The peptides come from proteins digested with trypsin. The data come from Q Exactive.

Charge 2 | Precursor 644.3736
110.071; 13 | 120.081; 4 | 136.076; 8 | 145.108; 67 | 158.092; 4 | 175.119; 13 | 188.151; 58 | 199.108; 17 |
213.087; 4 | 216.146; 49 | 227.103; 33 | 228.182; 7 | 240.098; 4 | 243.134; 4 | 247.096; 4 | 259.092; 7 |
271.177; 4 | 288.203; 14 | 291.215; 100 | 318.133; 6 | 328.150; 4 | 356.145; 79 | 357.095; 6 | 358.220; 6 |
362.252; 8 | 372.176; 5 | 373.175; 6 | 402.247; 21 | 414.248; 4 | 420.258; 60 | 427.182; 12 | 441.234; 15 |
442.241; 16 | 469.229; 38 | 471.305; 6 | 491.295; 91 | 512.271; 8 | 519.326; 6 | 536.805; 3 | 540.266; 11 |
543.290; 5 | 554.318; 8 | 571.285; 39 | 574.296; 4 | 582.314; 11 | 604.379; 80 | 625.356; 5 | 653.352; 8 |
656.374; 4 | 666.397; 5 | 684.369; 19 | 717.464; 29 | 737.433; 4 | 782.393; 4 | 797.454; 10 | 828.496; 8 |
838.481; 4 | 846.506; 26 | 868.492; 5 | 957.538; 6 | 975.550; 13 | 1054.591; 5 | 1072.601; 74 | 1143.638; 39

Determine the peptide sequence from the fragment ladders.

The precursor m/z of 644.3736 at charge 2+ translates to a neutral mass of 1286.733 Da.

y series, C-terminal end first, starting from the mass of water plus a proton (19.018):
y1 291.215: +272.197 = K(+144.10)
y2 420.258: +129.043 = E
y3 491.295: +71.037 = A
y4 604.379: +113.084 = L/I
y5 717.464: +113.085 = L/I
y6 846.506: +129.042 = E
y7 975.550: +129.044 = E
y8 1072.601: +97.051 = P
MH+ - last y ion: 215.14 = A with the terminal +144.10

b ladder, starting at 1.007 for a proton, read from the N-terminus:
b1 216.146: +215.139 = A with the terminal +144.10
b3 442.241: +226.095 = possibly E + P
b4 571.285: +129.044 = E
b5 684.369: +113.084 = L/I
b6 797.454: +113.085 = L/I
b7 868.492: +71.038 = A
Gap from the last b ion to MH+ - H2O: 401.24 = possibly E + K(+144.10)

The sequence assigned to this spectrum is [iTRAQ4plex]-APEEILAEK[iTRAQ4plex], and its computed mass is 1286.733 Da. The masses do not tell L from I, so that choice is not read from the ladders.

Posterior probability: 0.99
Interpreted peaks:
ion	m/z
y1	291.215
y3	491.295
y4	604.379
int PEE	356.145
y8	1072.601
whole tag	145.108
y2	420.258
a1	188.151
b1	216.146
b4	571.285
int PEEI	469.229
int PE	227.103
y5	717.464
y6	846.506
y2-H2O	402.247
b5	684.369
int PE-CO	199.108
b3	442.241
y7	975.550
int PEEIL	582.314
b6	797.454
y6-H2O	828.496
int PEEILA	653.352
int EE	259.092
y7-H2O	957.538
a4	543.290
y8-H2O	1054.591
b7	868.492
int EEI	372.176
a5	656.374
int EI	243.134
a3	414.248
y8²⁺	536.805